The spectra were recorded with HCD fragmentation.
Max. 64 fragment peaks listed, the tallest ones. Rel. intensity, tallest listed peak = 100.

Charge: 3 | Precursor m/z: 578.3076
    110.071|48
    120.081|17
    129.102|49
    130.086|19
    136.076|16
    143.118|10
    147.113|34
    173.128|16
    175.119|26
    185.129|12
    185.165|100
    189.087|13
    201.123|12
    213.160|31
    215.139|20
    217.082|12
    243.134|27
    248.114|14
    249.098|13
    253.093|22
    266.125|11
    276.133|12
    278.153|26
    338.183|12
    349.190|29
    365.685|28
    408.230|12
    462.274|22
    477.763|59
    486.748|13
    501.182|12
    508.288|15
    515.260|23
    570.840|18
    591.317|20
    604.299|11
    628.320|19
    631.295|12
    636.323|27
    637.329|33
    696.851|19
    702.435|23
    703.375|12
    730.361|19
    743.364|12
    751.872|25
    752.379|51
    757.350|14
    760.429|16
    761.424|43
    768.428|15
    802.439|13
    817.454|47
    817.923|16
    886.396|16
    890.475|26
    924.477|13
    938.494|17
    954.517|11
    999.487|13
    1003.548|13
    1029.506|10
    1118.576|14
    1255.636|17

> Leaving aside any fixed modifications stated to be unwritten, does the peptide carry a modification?
None to report.

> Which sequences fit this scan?
  VIQHHDLEGLEIAMK (confidence 99%)

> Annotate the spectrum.
147.113 is y1 +K; 278.153 is y2 +M; 349.190 is y3 +A; 462.274 is y4 +I; 591.317 is y5 +E; 761.424 is y7 +GL; 1003.548 is y9 +LE; 1118.576 is y10 +D; 1255.636 is y11 +H; 628.320 is y11++; 696.851 is y12++ +H; 213.160 is b2 +VI; 730.361 is b6; 365.685 is b6++; 486.748 is b8++ +LE; 1029.506 is b9 +G; 515.260 is b9++; 636.323 is b11++ +LE; 129.102 is y1-H2O; 130.086 is y1-NH3; 751.872 is y13-H2O++; 185.165 is a2; 185.129 is int. IA; 215.139 is int. LE-CO; 243.134 is int. LE; 253.093 is int. HD; 266.125 is int. QH; 110.071 is immonium H

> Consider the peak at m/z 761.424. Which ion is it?
m/z 761.424 is y7: the last 7 residues (GLEIAMK), charge 1+.

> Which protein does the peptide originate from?
E3 ubiquitin-protein ligase MYCBP2 (MYCBP2, O75592), residues 3547 to 3561.

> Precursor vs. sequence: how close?
Error +1.8 ppm vs. calculated m/z 578.3065.

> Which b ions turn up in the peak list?
b2, b6, b8, b9 and b11.